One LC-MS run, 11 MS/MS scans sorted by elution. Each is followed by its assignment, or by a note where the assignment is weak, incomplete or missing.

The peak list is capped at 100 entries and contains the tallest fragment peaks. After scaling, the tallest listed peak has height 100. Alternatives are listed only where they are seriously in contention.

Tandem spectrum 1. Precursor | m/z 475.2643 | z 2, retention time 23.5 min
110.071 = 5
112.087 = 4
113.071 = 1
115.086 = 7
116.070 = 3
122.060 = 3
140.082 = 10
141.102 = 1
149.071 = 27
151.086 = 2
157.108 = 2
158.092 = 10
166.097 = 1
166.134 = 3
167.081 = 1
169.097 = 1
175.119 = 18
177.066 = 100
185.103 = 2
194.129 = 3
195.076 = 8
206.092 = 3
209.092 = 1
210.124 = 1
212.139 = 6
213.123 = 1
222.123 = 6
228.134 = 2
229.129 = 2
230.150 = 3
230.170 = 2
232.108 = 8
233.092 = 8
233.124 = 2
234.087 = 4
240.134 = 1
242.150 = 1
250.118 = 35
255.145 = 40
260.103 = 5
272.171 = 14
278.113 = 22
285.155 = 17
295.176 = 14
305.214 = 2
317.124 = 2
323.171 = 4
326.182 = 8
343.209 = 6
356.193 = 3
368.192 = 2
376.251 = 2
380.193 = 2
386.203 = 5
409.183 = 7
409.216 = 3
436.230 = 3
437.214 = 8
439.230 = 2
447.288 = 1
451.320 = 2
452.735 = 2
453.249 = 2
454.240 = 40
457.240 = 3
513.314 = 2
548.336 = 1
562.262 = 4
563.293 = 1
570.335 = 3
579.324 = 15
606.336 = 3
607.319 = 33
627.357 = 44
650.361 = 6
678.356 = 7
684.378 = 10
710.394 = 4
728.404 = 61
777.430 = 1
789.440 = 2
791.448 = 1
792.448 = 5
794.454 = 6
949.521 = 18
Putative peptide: TATRTFPR
Posterior probability: 30%
Peak annotations: {"255.145": "y2-NH3", "949.521": "precursor", "175.119": "y1", "272.171": "y2", "158.092": "y1-NH3", "678.356": "b6", "650.361": "a6", "112.087": "R-NH3 immonium", "157.108": "y1-H2O", "777.430": "y6"}

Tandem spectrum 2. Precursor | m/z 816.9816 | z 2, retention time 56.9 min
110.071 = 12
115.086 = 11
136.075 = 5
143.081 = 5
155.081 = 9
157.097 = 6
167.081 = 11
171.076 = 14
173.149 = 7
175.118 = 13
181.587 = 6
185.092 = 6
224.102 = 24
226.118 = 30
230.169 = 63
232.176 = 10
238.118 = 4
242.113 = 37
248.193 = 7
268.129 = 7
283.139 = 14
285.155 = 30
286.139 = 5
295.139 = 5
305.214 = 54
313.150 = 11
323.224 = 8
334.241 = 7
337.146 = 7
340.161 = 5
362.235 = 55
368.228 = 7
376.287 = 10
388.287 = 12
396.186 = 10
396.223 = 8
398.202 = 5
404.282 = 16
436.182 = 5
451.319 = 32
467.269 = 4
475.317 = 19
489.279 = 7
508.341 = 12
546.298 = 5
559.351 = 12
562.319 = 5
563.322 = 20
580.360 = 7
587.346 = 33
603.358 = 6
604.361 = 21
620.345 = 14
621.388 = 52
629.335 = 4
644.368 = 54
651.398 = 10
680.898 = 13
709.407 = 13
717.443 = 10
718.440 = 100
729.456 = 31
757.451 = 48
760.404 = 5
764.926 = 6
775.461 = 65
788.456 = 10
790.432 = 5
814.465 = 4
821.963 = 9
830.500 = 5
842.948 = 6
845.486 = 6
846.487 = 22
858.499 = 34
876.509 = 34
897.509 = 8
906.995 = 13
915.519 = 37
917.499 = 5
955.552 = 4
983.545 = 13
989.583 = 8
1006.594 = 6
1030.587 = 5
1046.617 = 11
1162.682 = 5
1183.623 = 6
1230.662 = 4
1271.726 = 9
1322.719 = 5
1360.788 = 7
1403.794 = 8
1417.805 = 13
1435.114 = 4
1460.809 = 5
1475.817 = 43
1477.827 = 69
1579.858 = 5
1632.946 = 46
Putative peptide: (tmtpro)-GPQGLTGPP(ox)GK(tmtpro)
Posterior probability: 75%
Peak annotations: {"718.440": "y4", "775.461": "y5", "362.235": "b1", "305.214": "intact tag", "644.368": "b4", "621.388": "y3", "757.451": "b5", "1632.946": "precursor", "915.519": "b7", "858.499": "b6", "876.509": "y6", "587.346": "b3", "451.319": "y1", "729.456": "a5", "604.361": "y3-NH3", "283.139": "internal-PQG", "508.341": "y2", "559.351": "a3", "1046.617": "y8", "1271.726": "y10", "897.509": "b7-H2O", "396.223": "internal-PQGL", "334.241": "a1", "268.129": "internal-GPP(ox)", "830.500": "a6"}

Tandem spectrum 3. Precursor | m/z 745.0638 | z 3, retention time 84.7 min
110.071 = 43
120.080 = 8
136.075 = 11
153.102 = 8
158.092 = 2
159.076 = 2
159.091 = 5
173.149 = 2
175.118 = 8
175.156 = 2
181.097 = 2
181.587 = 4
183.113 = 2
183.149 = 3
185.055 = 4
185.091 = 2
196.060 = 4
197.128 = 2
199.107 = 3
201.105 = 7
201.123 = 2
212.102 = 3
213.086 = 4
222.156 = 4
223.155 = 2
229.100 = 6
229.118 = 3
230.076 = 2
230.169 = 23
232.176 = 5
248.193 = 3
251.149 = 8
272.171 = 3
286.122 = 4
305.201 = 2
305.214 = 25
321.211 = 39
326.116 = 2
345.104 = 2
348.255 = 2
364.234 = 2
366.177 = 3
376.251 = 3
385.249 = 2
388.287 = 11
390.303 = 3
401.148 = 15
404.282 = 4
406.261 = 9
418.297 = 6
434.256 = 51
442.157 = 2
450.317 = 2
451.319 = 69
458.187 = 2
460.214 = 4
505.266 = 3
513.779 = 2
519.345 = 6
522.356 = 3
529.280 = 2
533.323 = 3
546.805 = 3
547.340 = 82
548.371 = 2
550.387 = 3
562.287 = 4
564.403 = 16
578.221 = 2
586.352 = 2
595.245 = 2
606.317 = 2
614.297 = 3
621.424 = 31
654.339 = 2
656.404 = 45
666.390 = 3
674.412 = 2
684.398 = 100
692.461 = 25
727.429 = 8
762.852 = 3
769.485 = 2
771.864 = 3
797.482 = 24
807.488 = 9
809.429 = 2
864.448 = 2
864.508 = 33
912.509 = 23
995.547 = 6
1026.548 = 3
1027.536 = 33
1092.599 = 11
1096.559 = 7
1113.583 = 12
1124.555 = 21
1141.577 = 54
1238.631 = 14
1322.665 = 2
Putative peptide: (tmtpro)-ELHLN(deam)DNPMGDAGLK(tmtpro)
Posterior probability: 80%
Next best: (tmtpro)-ELHLNDN(deam)PMGDAGLK(tmtpro) (20%)
These differ only in where the modification sits.
Peak annotations under the best match: {"684.398": "b3", "547.340": "b2", "451.319": "y1", "1141.577": "b7", "434.256": "b1", "656.404": "a3", "110.071": "H immonium", "864.508": "y6", "1027.536": "b6", "621.424": "y3", "692.461": "y4", "305.214": "intact tag", "797.482": "b4", "912.509": "b5", "1124.555": "b7-NH3", "564.403": "y2", "401.148": "internal-PMGD", "1238.631": "b8", "1113.583": "a7", "1092.599": "y8", "807.488": "y5", "406.261": "a1", "251.149": "internal-LH", "201.105": "internal-PM-CO", "229.100": "internal-PM", "995.547": "y7", "519.345": "a2", "562.287": "b7-H2O++", "286.122": "internal-PMG", "546.805": "y8++", "366.177": "internal-HLN(deam)", "505.266": "b6-H2O++", "762.852": "b11-NH3++", "666.390": "b3-H2O", "229.118": "internal-LN(deam)", "212.102": "internal-NP", "223.155": "internal-LH-CO", "458.187": "internal-LN(deam)DN", "201.123": "internal-LN(deam)-CO", "442.157": "internal-N(deam)DNP", "364.234": "internal-LHL", "345.104": "internal-N(deam)DN", "769.485": "a4", "230.076": "internal-DN"}

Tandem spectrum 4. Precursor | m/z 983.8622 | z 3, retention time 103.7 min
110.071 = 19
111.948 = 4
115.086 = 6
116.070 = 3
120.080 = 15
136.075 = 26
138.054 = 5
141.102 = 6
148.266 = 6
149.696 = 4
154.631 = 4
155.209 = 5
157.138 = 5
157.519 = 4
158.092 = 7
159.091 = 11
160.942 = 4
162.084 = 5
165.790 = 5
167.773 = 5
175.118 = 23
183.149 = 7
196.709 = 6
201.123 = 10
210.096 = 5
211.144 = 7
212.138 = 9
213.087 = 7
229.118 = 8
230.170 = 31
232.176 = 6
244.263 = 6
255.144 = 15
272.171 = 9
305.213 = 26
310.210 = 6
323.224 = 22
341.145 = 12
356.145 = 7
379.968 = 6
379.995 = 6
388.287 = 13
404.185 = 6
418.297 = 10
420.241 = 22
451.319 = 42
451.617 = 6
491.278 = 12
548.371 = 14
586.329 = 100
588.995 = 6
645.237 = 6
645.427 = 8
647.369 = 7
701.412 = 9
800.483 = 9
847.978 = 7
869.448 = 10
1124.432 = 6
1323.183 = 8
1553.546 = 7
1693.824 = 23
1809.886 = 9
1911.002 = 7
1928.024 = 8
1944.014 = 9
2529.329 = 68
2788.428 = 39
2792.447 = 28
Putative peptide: (tmtpro)-DAPLVLWRPVGGEWQAAPDGAVSPR with an M+1 precursor
Posterior probability: 90%
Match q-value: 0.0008
Peak annotations: {"586.329": "y6", "2529.329": "y24", "305.213": "intact tag", "175.118": "y1", "1693.824": "y17", "420.241": "b1", "255.144": "y2-NH3", "341.145": "internal-APDG", "491.278": "b2", "159.091": "W immonium", "869.448": "y9", "272.171": "y2", "701.412": "b4", "800.483": "b5", "158.092": "y1-NH3", "847.978": "b13++", "310.210": "internal-PLV"}

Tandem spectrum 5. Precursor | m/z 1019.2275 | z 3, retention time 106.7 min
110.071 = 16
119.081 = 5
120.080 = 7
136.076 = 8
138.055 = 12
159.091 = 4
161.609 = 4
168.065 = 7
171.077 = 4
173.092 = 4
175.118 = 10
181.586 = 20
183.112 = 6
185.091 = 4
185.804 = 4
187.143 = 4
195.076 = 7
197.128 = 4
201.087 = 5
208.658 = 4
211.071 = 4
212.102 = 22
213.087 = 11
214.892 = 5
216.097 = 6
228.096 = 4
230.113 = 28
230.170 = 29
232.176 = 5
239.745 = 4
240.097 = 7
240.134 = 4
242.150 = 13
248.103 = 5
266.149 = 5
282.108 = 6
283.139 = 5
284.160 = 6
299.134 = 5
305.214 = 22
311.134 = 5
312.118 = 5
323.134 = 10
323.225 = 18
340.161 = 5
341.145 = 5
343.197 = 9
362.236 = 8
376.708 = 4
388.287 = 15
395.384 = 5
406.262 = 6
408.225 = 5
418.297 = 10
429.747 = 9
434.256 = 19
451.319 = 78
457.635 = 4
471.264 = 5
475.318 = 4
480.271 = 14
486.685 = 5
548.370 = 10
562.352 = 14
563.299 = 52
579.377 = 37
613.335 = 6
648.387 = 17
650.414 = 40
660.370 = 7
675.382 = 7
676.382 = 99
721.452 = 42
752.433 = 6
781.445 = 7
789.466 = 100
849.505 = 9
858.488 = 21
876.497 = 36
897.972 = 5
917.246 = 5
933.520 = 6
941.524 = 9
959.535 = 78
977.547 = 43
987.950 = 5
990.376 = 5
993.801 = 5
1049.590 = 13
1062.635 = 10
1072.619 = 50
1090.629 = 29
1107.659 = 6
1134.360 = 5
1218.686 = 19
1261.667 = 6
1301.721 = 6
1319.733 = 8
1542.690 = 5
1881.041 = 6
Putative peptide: (tmtpro)-EELISTLQTQLSQTQAEQAAQK(tmtpro) with an M+2 precursor
Posterior probability: 99%
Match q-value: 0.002
Peak annotations: {"789.466": "b4", "676.382": "b3", "959.535": "b6-H2O", "451.319": "y1", "563.299": "b2", "1072.619": "b7-H2O", "977.547": "b6", "721.452": "y4", "650.414": "y3", "579.377": "y2", "876.497": "b5", "1090.629": "b7", "230.113": "internal-QT", "212.102": "internal-QT-H2O", "305.214": "intact tag", "858.488": "b5-H2O", "1218.686": "b8", "434.256": "b1", "648.387": "a3", "562.352": "y2-NH3", "242.150": "internal-LQ", "1049.590": "y7", "1062.635": "a7", "343.197": "internal-TLQ", "849.505": "y5", "1319.733": "b9", "216.097": "internal-SQ", "1301.721": "b9-H2O", "406.262": "a1", "1261.667": "y9-NH3", "201.087": "internal-AE", "173.092": "internal-AE-CO"}

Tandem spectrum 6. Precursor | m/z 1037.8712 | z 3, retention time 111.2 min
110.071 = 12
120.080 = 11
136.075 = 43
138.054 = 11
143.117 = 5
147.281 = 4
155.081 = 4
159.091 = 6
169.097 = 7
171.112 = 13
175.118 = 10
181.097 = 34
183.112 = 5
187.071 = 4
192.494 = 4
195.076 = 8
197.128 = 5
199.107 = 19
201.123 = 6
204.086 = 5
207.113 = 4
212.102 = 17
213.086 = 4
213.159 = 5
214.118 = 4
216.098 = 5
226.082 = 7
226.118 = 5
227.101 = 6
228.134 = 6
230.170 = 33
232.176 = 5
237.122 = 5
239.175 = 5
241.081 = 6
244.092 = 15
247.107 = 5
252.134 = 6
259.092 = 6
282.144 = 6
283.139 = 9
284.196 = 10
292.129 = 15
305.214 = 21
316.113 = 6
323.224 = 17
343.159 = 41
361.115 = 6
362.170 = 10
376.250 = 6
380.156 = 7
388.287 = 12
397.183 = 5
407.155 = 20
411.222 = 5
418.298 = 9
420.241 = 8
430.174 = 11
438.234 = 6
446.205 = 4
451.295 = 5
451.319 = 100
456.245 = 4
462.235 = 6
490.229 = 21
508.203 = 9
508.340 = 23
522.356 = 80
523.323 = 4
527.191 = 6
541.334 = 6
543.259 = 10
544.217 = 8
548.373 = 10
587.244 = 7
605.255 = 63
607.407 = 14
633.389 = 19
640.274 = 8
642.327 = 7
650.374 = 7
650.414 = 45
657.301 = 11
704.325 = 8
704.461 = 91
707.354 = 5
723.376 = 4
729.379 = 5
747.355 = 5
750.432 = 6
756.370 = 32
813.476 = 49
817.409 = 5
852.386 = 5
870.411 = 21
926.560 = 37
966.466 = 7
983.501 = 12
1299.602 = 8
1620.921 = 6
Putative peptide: NPNAM(ox)LVNLEEGLAPTYQDVLYQAK(tmtpro)
Posterior probability: 99%
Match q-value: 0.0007
Peak annotations: {"451.319": "y1", "522.356": "y2", "605.255": "internal-PTYQD", "813.476": "y4", "650.414": "y3", "136.075": "Y immonium", "343.159": "internal-QDV", "926.560": "y5", "756.370": "b7", "305.214": "intact tag", "490.229": "internal-PTYQ", "870.411": "b8", "407.155": "internal-YQD", "633.389": "y3-NH3", "212.102": "b2", "983.501": "b9", "430.174": "internal-PNAM(ox)", "657.301": "b6", "362.170": "internal-PTY", "543.259": "internal-PNAM(ox)L", "508.203": "internal-TYQD", "283.139": "internal-PNA", "704.325": "internal-PTYQDV", "544.217": "b5", "195.076": "b2-NH3", "640.274": "b6-NH3", "966.466": "b9-NH3", "380.156": "b4-NH3", "642.327": "internal-PNAM(ox)LV", "316.113": "internal-EEG", "527.191": "b5-NH3", "397.183": "b4", "446.205": "internal-NAM(ox)L", "456.245": "internal-VNLE"}

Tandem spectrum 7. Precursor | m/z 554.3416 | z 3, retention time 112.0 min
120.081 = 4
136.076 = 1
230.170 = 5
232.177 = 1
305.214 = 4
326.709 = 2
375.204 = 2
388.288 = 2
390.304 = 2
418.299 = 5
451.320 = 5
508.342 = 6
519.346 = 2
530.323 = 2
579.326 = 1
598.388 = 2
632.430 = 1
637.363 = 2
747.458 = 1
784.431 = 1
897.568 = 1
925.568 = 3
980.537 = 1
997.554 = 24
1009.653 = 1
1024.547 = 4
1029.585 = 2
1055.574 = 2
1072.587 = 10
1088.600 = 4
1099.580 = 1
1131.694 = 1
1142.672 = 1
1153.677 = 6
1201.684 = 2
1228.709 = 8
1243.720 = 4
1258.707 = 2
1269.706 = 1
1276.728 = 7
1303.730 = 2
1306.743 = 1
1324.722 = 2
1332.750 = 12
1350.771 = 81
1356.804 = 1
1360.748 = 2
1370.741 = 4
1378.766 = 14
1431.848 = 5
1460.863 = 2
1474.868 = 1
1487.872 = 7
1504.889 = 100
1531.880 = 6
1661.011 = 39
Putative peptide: (tmtpro)-LTLSALLDGK(tmtpro), carrying a sodium ion in place of a proton (+21.982 Da) at an undetermined site
Posterior probability: 30%
Next best: (tmtpro)-LTLSALIDGK(tmtpro) with a sodium ion in place of a proton (+21.982 Da); the site is not settled (10%)
The sequence fits with Ile and with Leu.
Peak annotations under the best match: {"1661.011": "precursor", "1153.677": "b8", "508.342": "y2", "451.320": "y1", "418.299": "b1", "1243.720": "y9", "305.214": "intact tag", "519.346": "b2", "1029.585": "y7", "390.304": "a1", "632.430": "b3", "1142.672": "y8"}

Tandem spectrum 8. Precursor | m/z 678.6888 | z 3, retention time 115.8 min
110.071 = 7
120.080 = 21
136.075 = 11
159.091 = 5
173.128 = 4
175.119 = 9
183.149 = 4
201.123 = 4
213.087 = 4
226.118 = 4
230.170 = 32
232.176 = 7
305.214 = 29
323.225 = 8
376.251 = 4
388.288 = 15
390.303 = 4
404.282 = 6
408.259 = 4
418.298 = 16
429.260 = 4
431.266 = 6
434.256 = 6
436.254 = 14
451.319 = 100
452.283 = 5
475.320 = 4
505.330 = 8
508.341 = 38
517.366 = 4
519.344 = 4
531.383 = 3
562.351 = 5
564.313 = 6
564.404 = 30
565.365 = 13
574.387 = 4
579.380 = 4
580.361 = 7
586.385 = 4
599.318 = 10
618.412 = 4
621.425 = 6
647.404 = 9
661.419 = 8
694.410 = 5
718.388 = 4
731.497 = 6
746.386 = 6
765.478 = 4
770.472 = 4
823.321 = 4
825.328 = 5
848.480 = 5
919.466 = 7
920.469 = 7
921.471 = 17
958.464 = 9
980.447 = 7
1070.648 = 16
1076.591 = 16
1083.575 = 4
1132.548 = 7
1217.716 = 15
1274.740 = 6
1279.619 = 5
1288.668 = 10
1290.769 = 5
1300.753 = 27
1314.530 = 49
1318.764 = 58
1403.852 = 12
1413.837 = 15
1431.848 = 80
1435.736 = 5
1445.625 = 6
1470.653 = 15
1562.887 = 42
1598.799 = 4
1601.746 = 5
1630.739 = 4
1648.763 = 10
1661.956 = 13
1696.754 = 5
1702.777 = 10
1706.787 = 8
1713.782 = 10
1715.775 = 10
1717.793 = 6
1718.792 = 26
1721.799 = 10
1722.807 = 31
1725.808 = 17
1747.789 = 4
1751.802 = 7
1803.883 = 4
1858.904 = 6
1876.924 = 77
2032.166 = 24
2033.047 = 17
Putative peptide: (tmtpro)-MYFPDVEFDIK(tmtpro) and a sodium ion in place of a proton (+21.982 Da), position not fixed by the fragments
Posterior probability: 90%
Peak annotations: {"451.319": "y1", "564.404": "y2", "305.214": "intact tag", "120.080": "F immonium", "1076.591": "y6", "1470.653": "b9", "436.254": "b1", "136.075": "Y immonium", "599.318": "b2", "1288.668": "y8", "958.464": "b5", "746.386": "b3", "1435.736": "y9", "848.480": "y4", "1598.799": "y10", "408.259": "a1"}

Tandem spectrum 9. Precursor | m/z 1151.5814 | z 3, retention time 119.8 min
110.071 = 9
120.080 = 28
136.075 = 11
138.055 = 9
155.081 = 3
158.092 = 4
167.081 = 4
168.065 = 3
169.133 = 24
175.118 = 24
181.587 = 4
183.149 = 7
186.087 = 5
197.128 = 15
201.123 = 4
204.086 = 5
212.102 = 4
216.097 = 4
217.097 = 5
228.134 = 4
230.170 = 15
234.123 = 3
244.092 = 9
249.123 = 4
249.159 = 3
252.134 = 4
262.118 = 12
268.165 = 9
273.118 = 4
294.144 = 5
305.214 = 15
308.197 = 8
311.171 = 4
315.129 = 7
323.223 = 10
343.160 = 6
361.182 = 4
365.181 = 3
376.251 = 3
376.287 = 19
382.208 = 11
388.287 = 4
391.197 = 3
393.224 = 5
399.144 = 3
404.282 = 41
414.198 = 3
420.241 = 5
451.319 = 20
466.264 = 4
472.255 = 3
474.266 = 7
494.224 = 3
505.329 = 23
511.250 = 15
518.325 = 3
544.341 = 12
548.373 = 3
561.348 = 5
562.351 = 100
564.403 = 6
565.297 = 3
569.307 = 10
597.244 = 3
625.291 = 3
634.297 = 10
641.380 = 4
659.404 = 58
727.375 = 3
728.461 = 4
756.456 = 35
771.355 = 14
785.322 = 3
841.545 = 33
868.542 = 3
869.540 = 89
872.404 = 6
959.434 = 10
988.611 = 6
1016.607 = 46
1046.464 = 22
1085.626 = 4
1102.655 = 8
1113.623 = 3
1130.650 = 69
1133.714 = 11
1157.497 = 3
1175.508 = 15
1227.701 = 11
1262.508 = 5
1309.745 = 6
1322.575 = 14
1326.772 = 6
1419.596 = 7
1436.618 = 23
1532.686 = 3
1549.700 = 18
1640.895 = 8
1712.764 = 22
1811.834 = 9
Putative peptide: (tmtpro)-VTGPPIFNPVANEVYLNFESSTHC(cam)LADR with an M+1 precursor
Posterior probability: 99%
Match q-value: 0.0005
Peak annotations: {"562.351": "b3", "869.540": "b6", "1130.650": "b8", "659.404": "b4", "1016.607": "b7", "404.282": "b1", "756.456": "b5", "841.545": "a6", "120.080": "F immonium", "169.133": "internal-PV-CO", "175.118": "y1", "505.329": "b2", "1436.618": "y12", "1712.764": "y14", "1046.464": "y9", "376.287": "a1", "1549.700": "y13", "1175.508": "y10", "305.214": "intact tag", "197.128": "internal-PV", "511.250": "internal-PVANE", "1322.575": "y11", "771.355": "y6", "262.118": "internal-FN", "544.341": "b3-H2O", "136.075": "Y immonium", "1227.701": "b9", "382.208": "internal-NPVA", "634.297": "y5", "959.434": "y8", "569.307": "internal-PPIFN", "268.165": "internal-PVA", "110.071": "H immonium", "244.092": "internal-NE", "1811.834": "y15", "1640.895": "b13", "308.197": "internal-PPI", "1102.655": "a8", "315.129": "internal-ANE", "474.266": "y4", "1419.596": "y12-NH3", "1309.745": "b10-NH3", "1326.772": "b10", "988.611": "a7", "343.160": "internal-NEV", "872.404": "y7", "186.087": "internal-AN", "311.171": "internal-NPV", "361.182": "y3", "228.134": "internal-LN", "212.102": "internal-NP", "273.118": "y2-NH3", "252.134": "internal-GPP", "158.092": "y1-NH3", "728.461": "a5", "216.097": "internal-NE-CO", "414.198": "internal-VANE", "234.123": "internal-FN-CO", "1532.686": "y13-NH3", "1157.497": "y10-H2O", "155.081": "internal-GP", "391.197": "internal-YLN", "399.144": "internal-THC(cam)", "1113.623": "b8-NH3", "472.255": "internal-PIFN"}

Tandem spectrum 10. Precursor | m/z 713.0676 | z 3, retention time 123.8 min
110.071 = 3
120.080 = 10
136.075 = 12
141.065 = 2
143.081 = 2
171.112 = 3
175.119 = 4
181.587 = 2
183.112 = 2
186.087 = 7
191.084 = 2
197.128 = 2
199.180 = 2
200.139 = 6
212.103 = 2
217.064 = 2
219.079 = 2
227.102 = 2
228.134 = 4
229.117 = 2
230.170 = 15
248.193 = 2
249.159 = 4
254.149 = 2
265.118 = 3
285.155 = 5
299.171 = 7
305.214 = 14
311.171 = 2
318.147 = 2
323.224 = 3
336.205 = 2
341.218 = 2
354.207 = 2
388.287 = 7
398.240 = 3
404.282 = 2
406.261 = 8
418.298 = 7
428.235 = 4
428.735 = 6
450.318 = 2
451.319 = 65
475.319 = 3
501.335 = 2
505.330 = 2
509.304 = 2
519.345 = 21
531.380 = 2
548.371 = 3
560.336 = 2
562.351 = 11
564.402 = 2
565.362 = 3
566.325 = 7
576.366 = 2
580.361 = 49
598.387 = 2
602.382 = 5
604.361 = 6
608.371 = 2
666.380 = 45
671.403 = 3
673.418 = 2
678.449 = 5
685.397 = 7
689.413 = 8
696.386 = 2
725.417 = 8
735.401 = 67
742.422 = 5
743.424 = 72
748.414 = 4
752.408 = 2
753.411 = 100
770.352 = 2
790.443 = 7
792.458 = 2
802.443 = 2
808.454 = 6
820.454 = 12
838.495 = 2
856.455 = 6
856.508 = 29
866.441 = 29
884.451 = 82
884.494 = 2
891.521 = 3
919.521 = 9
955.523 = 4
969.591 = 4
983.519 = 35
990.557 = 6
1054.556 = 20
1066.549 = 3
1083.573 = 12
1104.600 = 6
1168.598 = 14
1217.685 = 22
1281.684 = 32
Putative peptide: (tmtpro)-TLM(ox)SMVANLLYEK(tmtpro)
Posterior probability: 99%
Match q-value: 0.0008
Peak annotations: {"753.411": "b4", "884.451": "b5", "743.424": "y3", "735.401": "b4-H2O", "451.319": "y1", "580.361": "y2", "666.380": "b3", "983.519": "b6", "1281.684": "b9", "866.441": "b5-H2O", "856.508": "y4", "1217.685": "b9-CH4SO", "519.345": "b2", "1054.556": "b7", "305.214": "intact tag", "1168.598": "b8", "136.075": "Y immonium", "820.454": "b5-CH4SO", "562.351": "y2-H2O", "919.521": "b6-CH4SO", "689.413": "b4-CH4SO", "725.417": "y3-H2O", "406.261": "b1", "299.171": "internal-ANL", "186.087": "internal-AN", "1104.600": "b8-CH4SO", "200.139": "internal-NL-CO", "856.455": "a5", "990.557": "b7-CH4SO", "285.155": "internal-VAN", "602.382": "b3-CH4SO", "228.134": "internal-NL", "969.591": "y5", "955.523": "a6", "171.112": "internal-VA", "398.240": "internal-VANL", "191.084": "internal-SM-CO", "318.147": "internal-SMV", "838.495": "y4-H2O", "501.335": "b2-H2O", "341.218": "internal-NLL", "219.079": "internal-SM"}

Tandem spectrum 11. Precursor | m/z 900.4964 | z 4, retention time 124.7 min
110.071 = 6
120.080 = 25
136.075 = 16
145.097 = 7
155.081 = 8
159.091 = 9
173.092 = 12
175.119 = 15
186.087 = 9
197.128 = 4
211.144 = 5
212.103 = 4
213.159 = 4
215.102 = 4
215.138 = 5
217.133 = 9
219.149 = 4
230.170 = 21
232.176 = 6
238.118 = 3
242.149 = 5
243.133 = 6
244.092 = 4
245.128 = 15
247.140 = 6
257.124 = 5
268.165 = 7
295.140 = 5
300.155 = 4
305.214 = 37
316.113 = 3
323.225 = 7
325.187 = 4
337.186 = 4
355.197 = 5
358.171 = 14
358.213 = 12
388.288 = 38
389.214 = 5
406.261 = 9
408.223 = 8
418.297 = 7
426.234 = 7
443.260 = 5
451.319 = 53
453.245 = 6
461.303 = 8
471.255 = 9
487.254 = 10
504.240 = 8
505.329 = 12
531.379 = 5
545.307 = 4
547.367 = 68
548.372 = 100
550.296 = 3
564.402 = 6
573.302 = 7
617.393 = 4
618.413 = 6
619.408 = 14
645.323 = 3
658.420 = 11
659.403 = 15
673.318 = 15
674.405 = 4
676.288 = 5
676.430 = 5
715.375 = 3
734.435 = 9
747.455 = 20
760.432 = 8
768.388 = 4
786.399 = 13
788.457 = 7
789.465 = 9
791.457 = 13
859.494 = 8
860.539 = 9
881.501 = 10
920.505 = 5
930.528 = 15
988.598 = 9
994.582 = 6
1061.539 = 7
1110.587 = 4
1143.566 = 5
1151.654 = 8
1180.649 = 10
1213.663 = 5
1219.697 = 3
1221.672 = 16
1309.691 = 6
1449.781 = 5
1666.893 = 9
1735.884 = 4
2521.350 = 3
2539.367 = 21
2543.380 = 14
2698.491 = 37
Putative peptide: TAGQLPFLEGEIFDSVK(tmtpro)PGLSAFVDQPK(tmtpro)
Posterior probability: 90%
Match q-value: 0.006
Peak annotations: {"548.372": "y2", "451.319": "y1", "305.214": "intact tag", "120.080": "F immonium", "659.403": "y3-NH3", "673.318": "internal-PFLEGE", "358.171": "b4", "619.408": "internal-SVK(tmtpro)", "791.457": "y4", "358.213": "internal-LPF", "173.092": "b2", "658.420": "y3-H2O", "487.254": "internal-PFLE", "881.501": "y19+++", "988.598": "y13-H2O++", "471.255": "b5", "734.435": "internal-DSVK(tmtpro)", "155.081": "b2-H2O", "268.165": "internal-PGL", "573.302": "internal-PGLSAF", "145.097": "a2", "426.234": "internal-PGLSA", "453.245": "b5-H2O", "355.197": "internal-PGLS", "443.260": "a5", "257.124": "internal-AGQ", "1143.566": "b11", "676.430": "y3", "212.103": "b3-H2O", "300.155": "internal-LEG", "550.296": "b6-H2O", "316.113": "internal-EGE", "715.375": "b7", "1219.697": "y17-H2O++"}

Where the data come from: This sample is of Mus musculus origin. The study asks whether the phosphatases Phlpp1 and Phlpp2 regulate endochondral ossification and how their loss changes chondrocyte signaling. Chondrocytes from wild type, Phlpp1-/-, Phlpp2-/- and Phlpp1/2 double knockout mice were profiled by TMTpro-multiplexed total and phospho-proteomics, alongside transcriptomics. Proteins were cut into peptides with trypsin. The measurements were made on Orbitrap Fusion Lumos.